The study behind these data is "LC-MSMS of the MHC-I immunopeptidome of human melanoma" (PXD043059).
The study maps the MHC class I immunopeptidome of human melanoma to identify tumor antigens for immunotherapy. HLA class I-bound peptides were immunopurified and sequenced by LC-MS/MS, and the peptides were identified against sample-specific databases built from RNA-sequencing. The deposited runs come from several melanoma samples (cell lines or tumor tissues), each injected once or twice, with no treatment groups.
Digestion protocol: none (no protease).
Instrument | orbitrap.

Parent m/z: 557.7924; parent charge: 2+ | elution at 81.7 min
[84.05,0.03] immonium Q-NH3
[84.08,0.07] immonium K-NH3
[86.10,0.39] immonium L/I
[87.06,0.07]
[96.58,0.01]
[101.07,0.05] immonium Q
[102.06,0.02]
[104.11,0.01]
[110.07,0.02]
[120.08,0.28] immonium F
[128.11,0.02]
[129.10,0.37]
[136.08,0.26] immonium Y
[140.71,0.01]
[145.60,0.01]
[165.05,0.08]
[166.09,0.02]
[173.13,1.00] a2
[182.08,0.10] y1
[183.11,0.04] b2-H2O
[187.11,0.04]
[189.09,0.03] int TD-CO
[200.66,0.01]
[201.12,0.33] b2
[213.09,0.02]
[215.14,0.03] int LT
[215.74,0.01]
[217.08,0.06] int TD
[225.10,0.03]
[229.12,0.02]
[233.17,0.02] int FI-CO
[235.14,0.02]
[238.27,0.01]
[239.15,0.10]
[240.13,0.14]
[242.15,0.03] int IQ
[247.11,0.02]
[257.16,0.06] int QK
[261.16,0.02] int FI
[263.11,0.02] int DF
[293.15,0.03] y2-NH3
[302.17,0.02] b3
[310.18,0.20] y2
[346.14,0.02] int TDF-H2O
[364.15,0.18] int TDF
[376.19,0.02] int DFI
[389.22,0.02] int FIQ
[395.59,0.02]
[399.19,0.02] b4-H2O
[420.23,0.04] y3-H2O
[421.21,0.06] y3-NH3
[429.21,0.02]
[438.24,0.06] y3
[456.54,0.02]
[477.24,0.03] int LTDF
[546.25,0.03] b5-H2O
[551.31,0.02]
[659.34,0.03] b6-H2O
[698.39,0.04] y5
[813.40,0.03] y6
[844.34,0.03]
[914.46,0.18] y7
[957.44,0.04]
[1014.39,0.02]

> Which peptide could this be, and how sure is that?
- SLTDFIQKY (high)

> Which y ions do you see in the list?
y1, y2, y3, y5, y6 and y7.

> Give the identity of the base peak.
The signal at m/z 173.13 corresponds to a2, namely the first 2 residues (SL), charge 1+, minus CO.

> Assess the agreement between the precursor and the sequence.
Theoretical m/z = 557.7926, thus error = -0.3 ppm.